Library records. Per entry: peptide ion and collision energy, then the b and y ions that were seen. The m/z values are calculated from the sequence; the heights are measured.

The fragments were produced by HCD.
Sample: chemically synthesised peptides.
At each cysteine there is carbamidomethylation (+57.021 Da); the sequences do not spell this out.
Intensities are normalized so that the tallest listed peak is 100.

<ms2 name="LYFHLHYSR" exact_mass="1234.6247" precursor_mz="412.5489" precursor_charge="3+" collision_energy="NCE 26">
<peak_mz>175.119 213.111 262.151 277.155 281.640 338.182 406.216 406.712 424.223 425.214 480.246 561.282 561.778 562.273 674.366 675.357 811.425 812.416 959.485</peak_mz>
<I>4 1 5 6 4 4 1 71 1 18 80 4 65 100 1 53 1 12 1</I>
<ion>"y1" "y3++" "y2" "b2" "y4++" "y5++" "b6++" "y6++" "b3" "y3" "y7++" "b4" "y8++" "y4" "b5" "y5" "b6" "y6" "y7"</ion>
</ms2>

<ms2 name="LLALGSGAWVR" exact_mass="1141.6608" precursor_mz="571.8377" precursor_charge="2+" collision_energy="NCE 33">
<peak_mz>175.119 227.175 274.187 298.213 338.182 366.693 411.297 423.235 458.754 460.267 468.318 515.296 531.304 555.350 588.325 612.372 675.357 732.379 845.463 916.500 1029.584</peak_mz>
<I>8 85 3 57 1 1 1 2 1 4 1 1 3 1 13 1 18 100 42 82 5</I>
<ion>"y1" "b2" "y2" "b3" "y6++" "y7++" "b4" "y8++" "y9++" "y3" "b5" "y10++" "y4" "b6" "y5" "b7" "y6" "y7" "y8" "y9" "y10"</ion>
</ms2>

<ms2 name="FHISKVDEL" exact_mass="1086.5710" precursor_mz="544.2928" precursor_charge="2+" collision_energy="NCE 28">
<peak_mz>132.102 243.129 261.145 285.135 356.711 376.171 398.219 414.224 470.759 475.240 478.745 485.251 603.335 613.346 690.367 712.414 803.451 827.441 940.510 956.484</peak_mz>
<I>5 10 2 100 1 2 25 9 70 2 12 3 7 3 38 7 69 7 3 4</I>
<ion>"y1" "b4++" "y2" "b2" "b6++" "y3" "b3" "b7++" "y8++" "y4" "b8++" "b4" "y5" "b5" "y6" "b6" "y7" "b7" "y8" "b8"</ion>
</ms2>